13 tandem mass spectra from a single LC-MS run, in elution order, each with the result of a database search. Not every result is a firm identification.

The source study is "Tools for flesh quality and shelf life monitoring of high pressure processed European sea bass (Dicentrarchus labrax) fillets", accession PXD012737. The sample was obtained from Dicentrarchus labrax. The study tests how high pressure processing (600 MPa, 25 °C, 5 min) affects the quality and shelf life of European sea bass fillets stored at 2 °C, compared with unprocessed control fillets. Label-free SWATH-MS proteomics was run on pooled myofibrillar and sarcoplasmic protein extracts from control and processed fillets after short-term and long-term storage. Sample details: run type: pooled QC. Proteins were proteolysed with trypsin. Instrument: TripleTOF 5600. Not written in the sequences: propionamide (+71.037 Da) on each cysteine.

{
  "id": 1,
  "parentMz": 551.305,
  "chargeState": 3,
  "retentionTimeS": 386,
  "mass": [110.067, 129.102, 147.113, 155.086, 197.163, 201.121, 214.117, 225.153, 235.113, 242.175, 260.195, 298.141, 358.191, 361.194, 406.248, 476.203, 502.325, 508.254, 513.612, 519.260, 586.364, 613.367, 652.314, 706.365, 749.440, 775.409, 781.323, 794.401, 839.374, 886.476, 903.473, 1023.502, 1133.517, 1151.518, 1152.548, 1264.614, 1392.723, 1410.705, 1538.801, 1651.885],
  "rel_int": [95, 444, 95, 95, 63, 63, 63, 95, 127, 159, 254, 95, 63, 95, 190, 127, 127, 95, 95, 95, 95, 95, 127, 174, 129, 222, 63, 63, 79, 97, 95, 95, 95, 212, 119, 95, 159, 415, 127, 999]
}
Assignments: y1 (147.113), y2 (260.195), y4 (502.325), y7 (775.409), y8 (903.473), y13 (1410.705), y14 (1538.801), y14+++ (513.612), b7 (749.440), b13 (1392.723), y1-H2O (129.102), y9-NH3 (1023.502), p (1651.885)
Assignment: LKGEALHQSADIEIK
Match confidence: 0.95
Not ruled out: none close
Protein match: Titin (A0A8P4FY84)
Protein's organism: Dicentrarchus labrax

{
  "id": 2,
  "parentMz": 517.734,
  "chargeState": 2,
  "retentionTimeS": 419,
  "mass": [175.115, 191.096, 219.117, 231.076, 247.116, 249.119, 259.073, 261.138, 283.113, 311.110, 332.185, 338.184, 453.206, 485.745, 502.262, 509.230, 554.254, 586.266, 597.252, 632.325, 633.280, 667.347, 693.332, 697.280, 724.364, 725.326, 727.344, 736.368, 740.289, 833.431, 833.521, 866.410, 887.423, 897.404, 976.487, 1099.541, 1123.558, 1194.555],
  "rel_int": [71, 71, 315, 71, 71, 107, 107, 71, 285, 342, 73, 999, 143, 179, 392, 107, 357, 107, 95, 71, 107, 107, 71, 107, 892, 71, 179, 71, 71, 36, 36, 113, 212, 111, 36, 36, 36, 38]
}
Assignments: none made
Assignment: no peptide assigned

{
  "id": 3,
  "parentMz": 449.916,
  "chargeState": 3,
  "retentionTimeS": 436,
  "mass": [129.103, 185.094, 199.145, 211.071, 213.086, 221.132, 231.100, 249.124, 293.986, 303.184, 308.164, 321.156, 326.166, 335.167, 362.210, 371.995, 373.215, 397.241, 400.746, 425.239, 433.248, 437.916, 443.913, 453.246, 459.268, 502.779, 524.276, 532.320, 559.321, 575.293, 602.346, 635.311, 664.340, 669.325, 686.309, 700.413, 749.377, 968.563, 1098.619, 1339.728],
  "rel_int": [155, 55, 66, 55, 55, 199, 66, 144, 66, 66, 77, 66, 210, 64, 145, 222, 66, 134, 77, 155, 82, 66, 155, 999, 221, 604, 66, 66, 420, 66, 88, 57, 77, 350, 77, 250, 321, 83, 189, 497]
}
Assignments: y4 (524.276), y6 (749.377), y7++ (453.246), y8++ (502.779), y9++ (559.321), y9+++ (373.215), b2 (231.100), y1-H2O (129.103), y5-NH3 (635.311), b2-H2O (213.086), b3-H2O (326.166), b4-H2O (425.239), p-H2O+++ (443.913), internal FT (249.124)
Assignment: ETLVRPQFTEK
Match confidence: 0.95
Not ruled out: none close
Protein match: Titin (A0A8P4FY84)
Protein's organism: Dicentrarchus labrax

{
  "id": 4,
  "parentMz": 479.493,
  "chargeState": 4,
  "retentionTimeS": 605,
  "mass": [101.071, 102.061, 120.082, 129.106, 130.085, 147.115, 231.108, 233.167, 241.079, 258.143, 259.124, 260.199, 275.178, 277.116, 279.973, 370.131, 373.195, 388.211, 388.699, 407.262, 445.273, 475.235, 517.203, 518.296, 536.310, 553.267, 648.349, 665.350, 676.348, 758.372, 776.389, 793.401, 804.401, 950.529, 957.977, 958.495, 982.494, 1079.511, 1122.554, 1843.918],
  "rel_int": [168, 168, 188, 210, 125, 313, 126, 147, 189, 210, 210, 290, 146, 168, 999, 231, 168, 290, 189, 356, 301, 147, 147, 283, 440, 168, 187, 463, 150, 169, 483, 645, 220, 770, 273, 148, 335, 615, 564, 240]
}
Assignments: none made
Assignment: unassigned

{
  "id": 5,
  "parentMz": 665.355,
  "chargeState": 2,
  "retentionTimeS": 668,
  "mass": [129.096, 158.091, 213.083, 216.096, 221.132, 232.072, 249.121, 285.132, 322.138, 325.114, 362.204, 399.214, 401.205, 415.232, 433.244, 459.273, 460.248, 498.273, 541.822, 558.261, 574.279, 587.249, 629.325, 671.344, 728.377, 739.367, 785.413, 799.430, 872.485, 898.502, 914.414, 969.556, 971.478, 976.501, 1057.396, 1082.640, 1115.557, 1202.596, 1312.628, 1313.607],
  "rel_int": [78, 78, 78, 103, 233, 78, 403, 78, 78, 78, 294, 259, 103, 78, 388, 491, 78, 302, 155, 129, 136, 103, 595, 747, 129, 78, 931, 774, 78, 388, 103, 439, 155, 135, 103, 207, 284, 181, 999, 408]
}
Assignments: none made
Assignment: none found

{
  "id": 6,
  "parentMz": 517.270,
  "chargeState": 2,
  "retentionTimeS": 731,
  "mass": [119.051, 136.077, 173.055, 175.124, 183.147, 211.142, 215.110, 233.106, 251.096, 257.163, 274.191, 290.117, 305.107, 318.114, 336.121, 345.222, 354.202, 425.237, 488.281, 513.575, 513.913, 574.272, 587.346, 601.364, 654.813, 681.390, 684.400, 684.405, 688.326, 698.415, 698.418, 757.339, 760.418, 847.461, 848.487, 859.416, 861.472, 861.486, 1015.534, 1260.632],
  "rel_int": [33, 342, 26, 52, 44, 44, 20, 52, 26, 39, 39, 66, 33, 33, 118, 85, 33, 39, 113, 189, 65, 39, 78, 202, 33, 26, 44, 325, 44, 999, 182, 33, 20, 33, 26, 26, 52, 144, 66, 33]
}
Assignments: y2 (274.191), y3 (345.222), y5 (587.346), y6 (684.405), y7 (847.461), b8 (859.416), y2-NH3 (257.163), imm Y (136.077)
Assignment: GEYPLEAVR
Match confidence: 0.90
Not ruled out: none close
Protein match: Pyruvate kinase (pkma, A0A8C4EPV1)
Protein's organism: Dicentrarchus labrax

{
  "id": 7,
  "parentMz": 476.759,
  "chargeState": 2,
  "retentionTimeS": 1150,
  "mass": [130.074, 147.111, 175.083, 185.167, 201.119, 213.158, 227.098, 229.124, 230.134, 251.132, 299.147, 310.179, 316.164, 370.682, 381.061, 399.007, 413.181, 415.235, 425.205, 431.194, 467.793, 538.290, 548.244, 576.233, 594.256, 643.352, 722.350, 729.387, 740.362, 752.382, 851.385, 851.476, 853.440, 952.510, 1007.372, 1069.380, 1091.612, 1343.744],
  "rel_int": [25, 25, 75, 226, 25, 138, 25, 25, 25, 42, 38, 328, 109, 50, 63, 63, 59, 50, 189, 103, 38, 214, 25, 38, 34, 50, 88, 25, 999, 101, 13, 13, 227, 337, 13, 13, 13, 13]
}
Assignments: y1 (147.111), y2 (310.179), y6 (740.362), y6++ (370.682), y7 (853.440), b2 (213.158), b6 (643.352), y6-H2O (722.350), a2 (185.167), p (952.510), internal EVAM (431.194)
Assignment: VIEVAMYK
Match confidence: 0.40
Not ruled out: anything else (prob. 0.60)

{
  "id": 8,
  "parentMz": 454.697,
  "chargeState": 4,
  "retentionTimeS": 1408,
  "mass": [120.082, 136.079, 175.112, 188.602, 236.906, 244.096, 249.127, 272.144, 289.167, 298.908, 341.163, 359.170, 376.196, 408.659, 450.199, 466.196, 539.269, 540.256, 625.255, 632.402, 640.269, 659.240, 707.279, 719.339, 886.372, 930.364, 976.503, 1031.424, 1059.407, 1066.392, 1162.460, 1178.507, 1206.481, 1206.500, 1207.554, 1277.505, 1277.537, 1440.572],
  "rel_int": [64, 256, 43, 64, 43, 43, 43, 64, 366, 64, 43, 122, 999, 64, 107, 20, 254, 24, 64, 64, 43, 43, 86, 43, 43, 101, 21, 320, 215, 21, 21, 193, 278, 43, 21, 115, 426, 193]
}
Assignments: none made
Assignment: not identified

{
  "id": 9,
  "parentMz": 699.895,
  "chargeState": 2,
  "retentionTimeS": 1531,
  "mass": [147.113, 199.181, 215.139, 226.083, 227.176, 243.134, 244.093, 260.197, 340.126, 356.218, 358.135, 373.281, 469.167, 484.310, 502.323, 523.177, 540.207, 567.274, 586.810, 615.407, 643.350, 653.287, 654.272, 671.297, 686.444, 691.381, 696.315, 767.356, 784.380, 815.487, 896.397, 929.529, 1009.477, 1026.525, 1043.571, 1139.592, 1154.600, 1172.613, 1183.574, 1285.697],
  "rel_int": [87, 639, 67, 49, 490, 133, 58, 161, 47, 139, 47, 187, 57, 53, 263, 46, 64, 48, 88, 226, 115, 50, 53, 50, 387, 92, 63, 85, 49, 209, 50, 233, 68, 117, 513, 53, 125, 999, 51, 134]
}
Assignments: y1 (147.113), y2 (260.197), y3 (373.281), y9 (929.529), b3 (244.093), b11 (1026.525), b12 (1139.592), b3-H2O (226.083), p-NH3++ (691.381)
Assignment: AGDILTSPDVGLLK
Match confidence: 0.55
Not ruled out: anything else (prob. 0.45)

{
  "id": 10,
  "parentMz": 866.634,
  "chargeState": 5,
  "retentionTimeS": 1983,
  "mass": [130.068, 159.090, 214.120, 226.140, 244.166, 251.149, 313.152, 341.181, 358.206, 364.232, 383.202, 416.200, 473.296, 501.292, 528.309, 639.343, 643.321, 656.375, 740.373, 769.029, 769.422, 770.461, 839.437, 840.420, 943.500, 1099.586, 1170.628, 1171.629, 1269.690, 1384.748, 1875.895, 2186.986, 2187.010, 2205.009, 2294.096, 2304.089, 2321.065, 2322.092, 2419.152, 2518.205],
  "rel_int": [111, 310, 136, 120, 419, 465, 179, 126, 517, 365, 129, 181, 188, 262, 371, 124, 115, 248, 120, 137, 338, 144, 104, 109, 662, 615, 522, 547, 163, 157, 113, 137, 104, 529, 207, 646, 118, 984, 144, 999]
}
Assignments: y2 (244.166), y3 (358.206), y5 (528.309), y6 (656.375), y8 (943.500), y10 (1099.586), y11 (1170.628), y12 (1269.690), b2 (251.149), b3 (364.232), b4 (501.292), b16 (1875.895), b21 (2321.065), y3-NH3 (341.181), y6-NH3 (639.343), a4 (473.296), imm W (159.090), y11 M+1 (1171.629)
Assignment: LHLHPSSCHGWIIGEHGDSSVPVWSGVNVAGVCLQGLNPK
Match confidence: 0.90
Not ruled out: none close
Protein match: L-lactate dehydrogenase (ldha, A0A8C4EFY2)
Protein's organism: Dicentrarchus labrax

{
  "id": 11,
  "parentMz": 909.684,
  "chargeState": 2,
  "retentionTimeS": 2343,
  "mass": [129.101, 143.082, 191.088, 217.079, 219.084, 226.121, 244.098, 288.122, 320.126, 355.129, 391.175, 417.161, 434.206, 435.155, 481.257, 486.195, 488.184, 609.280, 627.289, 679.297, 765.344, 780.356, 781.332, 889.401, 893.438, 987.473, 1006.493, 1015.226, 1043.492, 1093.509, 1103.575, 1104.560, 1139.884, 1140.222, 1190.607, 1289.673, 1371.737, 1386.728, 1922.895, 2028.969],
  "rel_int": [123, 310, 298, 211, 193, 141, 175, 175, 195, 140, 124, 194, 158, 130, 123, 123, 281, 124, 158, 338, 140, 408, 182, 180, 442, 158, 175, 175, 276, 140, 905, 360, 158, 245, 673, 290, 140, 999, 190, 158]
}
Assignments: none made
Assignment: not identified

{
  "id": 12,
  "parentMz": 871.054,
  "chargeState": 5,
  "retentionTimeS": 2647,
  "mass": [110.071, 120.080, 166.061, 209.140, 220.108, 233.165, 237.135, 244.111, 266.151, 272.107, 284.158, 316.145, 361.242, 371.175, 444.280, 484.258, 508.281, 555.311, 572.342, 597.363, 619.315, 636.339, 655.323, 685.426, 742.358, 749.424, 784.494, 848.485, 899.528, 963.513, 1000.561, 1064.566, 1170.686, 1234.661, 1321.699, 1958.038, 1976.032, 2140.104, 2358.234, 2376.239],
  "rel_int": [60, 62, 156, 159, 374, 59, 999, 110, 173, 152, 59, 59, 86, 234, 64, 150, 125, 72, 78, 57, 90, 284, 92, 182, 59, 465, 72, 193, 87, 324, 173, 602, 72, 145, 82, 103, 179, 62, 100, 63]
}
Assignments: y3 (361.242), y4 (508.281), y5 (636.339), y6 (749.424), y7 (848.485), y8 (963.513), y9 (1064.566), y11 (1234.661), y12 (1321.699), y18 (1976.032), b2 (237.135), b22 (2376.239), y4-CH4SO (444.280), y5-CH4SO (572.342), y5-NH3 (619.315), y6-CH4SO (685.426), y7-CH4SO (784.494), y18-H2O (1958.038), b10-H2O (1000.561), b22-H2O (2358.234), a2 (209.140), internal PC-CO (244.111), internal PC (272.107), internal VPC (371.175), internal PCVL (484.258), internal PVSTLV (597.363), internal PCVLGN (655.323), imm H (110.071), imm F (120.080)
Assignment: VHPVSTLVQGM[Oxidation]HGVKDEVFLSVPCVLGNSGLTDVIQM[Oxidation]TLK
Match confidence: 0.90
Not ruled out: none close
Protein match: L-lactate dehydrogenase (ldha, A0A8C4EFY2)
Protein's organism: Dicentrarchus labrax

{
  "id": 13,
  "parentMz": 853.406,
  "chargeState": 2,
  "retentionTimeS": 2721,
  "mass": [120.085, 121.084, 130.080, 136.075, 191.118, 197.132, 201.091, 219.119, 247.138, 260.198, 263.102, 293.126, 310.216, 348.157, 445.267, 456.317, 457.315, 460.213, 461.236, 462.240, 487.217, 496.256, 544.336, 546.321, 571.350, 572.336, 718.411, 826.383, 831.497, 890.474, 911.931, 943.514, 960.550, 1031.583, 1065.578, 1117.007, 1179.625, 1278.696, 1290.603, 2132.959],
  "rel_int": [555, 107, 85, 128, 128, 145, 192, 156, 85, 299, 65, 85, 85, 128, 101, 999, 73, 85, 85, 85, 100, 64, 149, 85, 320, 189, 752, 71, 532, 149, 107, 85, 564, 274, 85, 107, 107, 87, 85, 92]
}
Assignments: none made
Assignment: unknown